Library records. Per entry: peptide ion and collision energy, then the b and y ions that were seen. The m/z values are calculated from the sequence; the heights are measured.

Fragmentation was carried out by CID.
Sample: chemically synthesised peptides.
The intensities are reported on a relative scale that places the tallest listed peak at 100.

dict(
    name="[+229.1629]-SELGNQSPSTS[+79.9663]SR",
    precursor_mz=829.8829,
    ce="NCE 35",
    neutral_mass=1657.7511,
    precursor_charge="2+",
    ms2=[(262.151, 23.0, "y2+"), (317.202, 8.0, "b1+"), (357.645, 3.0, "y6++"), (401.161, 3.0, "y7++"), (429.149, 10.0, "y3+"), (446.245, 38.0, "b2+"), (465.190, 3.0, "y8++"), (522.211, 3.0, "y9++"), (530.197, 10.0, "y4+"), (550.722, 2.0, "y10++"), (559.329, 26.0, "b3+"), (607.264, 2.0, "y11++"), (616.350, 49.0, "b4+"), (617.229, 20.0, "y5+"), (671.785, 9.0, "y12++"), (714.282, 71.0, "y6+"), (730.393, 33.0, "b5+"), (801.314, 38.0, "y7+"), (858.452, 51.0, "b6+"), (929.372, 2.0, "y8+"), (945.484, 100.0, "b7+"), (1042.537, 11.0, "b8+"), (1043.415, 10.0, "y9+"), (1100.437, 12.0, "y10+"), (1129.569, 10.0, "b9+"), (1213.521, 16.0, "y11+"), (1230.616, 13.0, "b10+"), (1342.563, 5.0, "y12+"), (1397.615, 4.0, "b11+"), (1484.647, 7.0, "b12+")]
)

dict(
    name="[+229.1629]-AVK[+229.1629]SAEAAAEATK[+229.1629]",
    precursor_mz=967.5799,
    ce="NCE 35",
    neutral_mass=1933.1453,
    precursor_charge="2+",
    ms2=[(376.276, 55.0, "y1+"), (400.276, 3.0, "b2+"), (445.761, 4.0, "y7++"), (477.323, 8.0, "y2+"), (510.282, 2.0, "y8++"), (522.826, 12.0, "b6++"), (548.361, 43.0, "y3+"), (558.345, 11.0, "b7++"), (589.317, 26.0, "y10++"), (593.863, 9.0, "b8++"), (629.382, 5.0, "b9++"), (677.403, 16.0, "y4+"), (693.903, 33.0, "b10++"), (729.422, 28.0, "b11++"), (748.440, 29.0, "y5+"), (757.534, 35.0, "b3+"), (767.946, 8.0, "y11++"), (779.946, 27.0, "b12++"), (817.480, 10.0, "y12++"), (819.477, 25.0, "y6+"), (844.566, 21.0, "b4+"), (890.514, 100.0, "y7+"), (915.603, 48.0, "b5+"), (1019.557, 12.0, "y8+"), (1044.645, 34.0, "b6+"), (1090.594, 16.0, "y9+"), (1115.682, 22.0, "b7+"), (1177.626, 37.0, "y10+"), (1186.720, 22.0, "b8+"), (1257.757, 27.0, "b9+"), (1386.799, 22.0, "b10+"), (1457.836, 16.0, "b11+"), (1534.884, 1.0, "y11+"), (1558.884, 13.0, "b12+")]
)

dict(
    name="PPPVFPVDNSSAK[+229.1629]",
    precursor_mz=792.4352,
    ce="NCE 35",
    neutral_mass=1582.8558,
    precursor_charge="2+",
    ms2=[(376.276, 15.0, "y1+"), (391.234, 7.0, "b4+"), (447.313, 2.0, "y2+"), (475.261, 1.0, "y7++"), (523.788, 8.0, "y8++"), (534.345, 4.0, "y3+"), (538.302, 17.0, "b5+"), (597.322, 15.0, "y9++"), (621.377, 8.0, "y4+"), (635.355, 5.0, "b6+"), (646.856, 2.0, "y10++"), (695.382, 18.0, "y11++"), (734.424, 8.0, "b7+"), (735.420, 31.0, "y5+"), (743.909, 100.0, "y12++"), (849.451, 16.0, "b8+"), (850.447, 10.0, "y6+"), (949.515, 5.0, "y7+"), (963.493, 1.0, "b9+"), (1046.568, 59.0, "y8+"), (1193.636, 16.0, "y9+"), (1208.595, 4.0, "b12+"), (1389.758, 15.0, "y11+")]
)

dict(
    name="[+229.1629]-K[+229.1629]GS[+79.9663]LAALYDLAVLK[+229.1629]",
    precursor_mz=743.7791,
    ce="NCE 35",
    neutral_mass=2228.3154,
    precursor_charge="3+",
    ms2=[(294.718, 1.0, "y3++"), (322.728, 2.0, "b2++"), (376.276, 36.0, "y1+"), (406.228, 1.0, "b3++"), (444.292, 1.0, "y6++"), (462.770, 2.0, "b4++"), (489.360, 59.0, "y2+"), (498.288, 17.0, "b5++"), (533.807, 30.0, "b6++"), (587.428, 7.0, "b1+"), (588.428, 46.0, "y3+"), (590.349, 23.0, "b7++"), (617.884, 1.0, "y9++"), (644.450, 2.0, "b2+"), (653.403, 18.0, "y10++"), (659.465, 43.0, "y4+"), (671.880, 16.0, "b8++"), (729.394, 26.0, "b9++"), (772.549, 81.0, "y5+"), (785.936, 49.0, "b10++"), (821.455, 100.0, "b11++"), (870.989, 77.0, "b12++"), (887.576, 21.0, "y6+"), (927.531, 42.0, "b13++"), (995.569, 3.0, "b5+"), (1050.640, 19.0, "y7+"), (1066.606, 2.0, "b6+"), (1163.724, 10.0, "y8+"), (1234.761, 7.0, "y9+"), (1305.798, 2.0, "y10+"), (1418.882, 2.0, "y11+")]
)

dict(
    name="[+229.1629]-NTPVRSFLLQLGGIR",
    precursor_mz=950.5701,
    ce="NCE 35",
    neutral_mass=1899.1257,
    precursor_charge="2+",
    ms2=[(344.213, 12.1, "b1+"), (402.246, 12.1, "y4+"), (445.261, 15.1, "b2+"), (515.330, 12.1, "y5+"), (516.295, 3.0, "b7++"), (572.837, 6.1, "b8++"), (629.379, 12.1, "b9++"), (630.383, 6.1, "y11++"), (641.382, 6.1, "b4+"), (643.389, 6.1, "y6+"), (679.917, 9.1, "y12++"), (693.409, 51.5, "b10++"), (728.443, 9.1, "y13++"), (749.951, 48.5, "b11++"), (756.473, 21.2, "y7+"), (778.462, 30.3, "b12++"), (778.967, 12.1, "y14++"), (797.483, 21.2, "b5+"), (806.972, 100.0, "b13++"), (863.514, 78.8, "b14++"), (869.557, 15.1, "y8+"), (884.515, 18.2, "b6+"), (1016.625, 15.1, "y9+"), (1031.583, 6.1, "b7+"), (1103.657, 30.3, "y10+"), (1144.668, 9.1, "b8+"), (1257.752, 21.2, "b9+"), (1259.758, 6.1, "y11+"), (1385.810, 15.1, "b10+"), (1455.879, 6.1, "y13+"), (1498.894, 6.1, "b11+"), (1555.916, 3.0, "b12+"), (1556.927, 3.0, "y14+"), (1612.937, 9.1, "b13+"), (1726.021, 36.4, "b14+")]
)

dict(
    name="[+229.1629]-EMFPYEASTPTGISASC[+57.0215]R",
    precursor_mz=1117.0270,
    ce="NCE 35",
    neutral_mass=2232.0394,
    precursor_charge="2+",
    ms2=[(359.213, 28.6, "b1+"), (490.253, 33.3, "b2+"), (580.251, 14.3, "y5+"), (637.322, 66.7, "b3+"), (693.335, 4.8, "y6+"), (750.356, 4.8, "y7+"), (872.404, 9.5, "y16++"), (897.438, 19.0, "b5+"), (948.457, 42.8, "y9+"), (1026.480, 33.3, "b6+"), (1049.504, 19.0, "y10+"), (1097.517, 14.3, "b7+"), (1136.536, 23.8, "y11+"), (1184.550, 14.3, "b8+"), (1207.574, 42.8, "y12+"), (1285.597, 23.8, "b9+"), (1336.616, 14.3, "y13+"), (1499.679, 4.8, "y14+"), (1596.732, 100.0, "y15+"), (1653.803, 9.5, "b13+"), (1743.801, 19.0, "y16+"), (1874.841, 9.5, "y17+")]
)